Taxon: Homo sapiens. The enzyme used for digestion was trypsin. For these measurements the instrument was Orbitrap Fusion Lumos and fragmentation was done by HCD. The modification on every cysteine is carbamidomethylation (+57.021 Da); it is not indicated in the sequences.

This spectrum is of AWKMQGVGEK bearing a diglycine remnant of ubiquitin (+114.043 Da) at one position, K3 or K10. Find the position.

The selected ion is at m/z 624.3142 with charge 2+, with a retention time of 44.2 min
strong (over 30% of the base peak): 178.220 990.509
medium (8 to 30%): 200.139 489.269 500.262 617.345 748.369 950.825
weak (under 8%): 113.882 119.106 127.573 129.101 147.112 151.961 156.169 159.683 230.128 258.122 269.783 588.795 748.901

K3, not K10, is consistent with y5 at 489.269, b3 at 500.262 and y7 at 748.369. The modification is located at K3, i.e. AWK(gg)MQGVGEK.

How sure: almost certain, 99%
Matched peaks: 990.509 = y8, 748.369 = y7, 489.269 = y5, 500.262 = b3, 258.122 = b2, 230.128 = a2, 588.795 = y9^2, 147.112 = y1, 129.101 = y1-H2O